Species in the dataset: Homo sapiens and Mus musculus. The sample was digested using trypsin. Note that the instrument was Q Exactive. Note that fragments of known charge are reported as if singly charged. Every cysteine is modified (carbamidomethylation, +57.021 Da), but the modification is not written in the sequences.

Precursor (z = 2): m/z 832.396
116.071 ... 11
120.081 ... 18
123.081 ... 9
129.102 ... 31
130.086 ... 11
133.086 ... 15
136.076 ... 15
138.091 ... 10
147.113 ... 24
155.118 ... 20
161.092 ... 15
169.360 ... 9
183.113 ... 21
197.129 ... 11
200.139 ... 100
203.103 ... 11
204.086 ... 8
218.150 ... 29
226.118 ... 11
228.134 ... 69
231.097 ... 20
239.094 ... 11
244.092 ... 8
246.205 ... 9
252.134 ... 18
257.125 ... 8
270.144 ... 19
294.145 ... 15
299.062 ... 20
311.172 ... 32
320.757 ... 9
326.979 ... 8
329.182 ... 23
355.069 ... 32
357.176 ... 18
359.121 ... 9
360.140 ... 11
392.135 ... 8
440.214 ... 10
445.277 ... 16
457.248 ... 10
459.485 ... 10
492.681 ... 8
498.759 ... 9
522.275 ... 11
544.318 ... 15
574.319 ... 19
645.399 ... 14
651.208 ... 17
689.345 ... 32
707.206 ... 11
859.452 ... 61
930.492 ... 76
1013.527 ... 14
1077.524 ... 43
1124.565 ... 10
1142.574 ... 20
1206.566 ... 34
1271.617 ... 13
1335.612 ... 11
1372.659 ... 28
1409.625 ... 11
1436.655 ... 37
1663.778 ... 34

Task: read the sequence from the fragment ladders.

With a charge of 2+, the precursor at m/z 832.396 amounts to 1662.777 Da as a neutral molecule.

y ions in order from the C-terminus, measured from water plus a proton (19.018):
y1 147.113: +128.095 = K
y2 218.150: +71.037 = A
y4 445.277: +227.127 = a gap consistent with A + R, or L/I + N, or Q + V
y5 574.319: +129.042 = E
y6 689.345: +115.026 = D
y8 859.452: +170.107 = a gap consistent with A + V, or G + L/I
y9 930.492: +71.040 = A
y10 1077.524: +147.032 = M(+15.99)
y11 1206.566: +129.042 = E
y12 1335.612: +129.046 = E
y13 1436.655: +101.043 = T
Whole peptide (MH+) minus the last y ion: 227.13 = a gap consistent with A + R, or L/I + N, or Q + V

Reading the b ions from the N-terminus, with a proton (1.007) as the start:
b2 228.134: +227.127 = a gap consistent with A + R, or L/I + N, or Q + V
b3 329.182: +101.048 = T

Combined: <227.127>TEEM(ox)A<170.107>DE<227.127>AK. These steps give only the mass of each gap.

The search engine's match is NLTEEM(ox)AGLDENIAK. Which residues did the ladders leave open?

NL accounts for the 227.127 gap (calc. 227.127).
GL accounts for the 170.107 gap (calc. 170.106).
NI accounts for the 227.127 gap (calc. 227.127).
Total: 1662.777 Da calculated, 1662.777 Da from the precursor.

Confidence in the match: 0.99
Marked peaks: {"y1-H2O+": 129.10, "y1-NH3+": 130.09, "y1+": 147.11, "a2+": 200.14, "internal TE-CO": 203.10, "y2+": 218.15, "b2+": 228.13, "internal TE": 231.10, "internal EN": 244.09, "b3-H2O+": 311.17, "b3+": 329.18, "internal ENI": 357.18, "internal DEN": 359.12, "internal TEE": 360.14, "b4-H2O+": 440.21, "y4+": 445.28, "y5+": 574.32, "y6+": 689.35, "y8+": 859.45, "y9+": 930.49, "y10-CH4SO+": 1013.53, "y10+": 1077.52, "y11-CH4SO+": 1142.57, "y11+": 1206.57, "y12-CH4SO+": 1271.62, "y12+": 1335.61, "y13-CH4SO+": 1372.66, "y13+": 1436.66, "precursor+": 1663.78}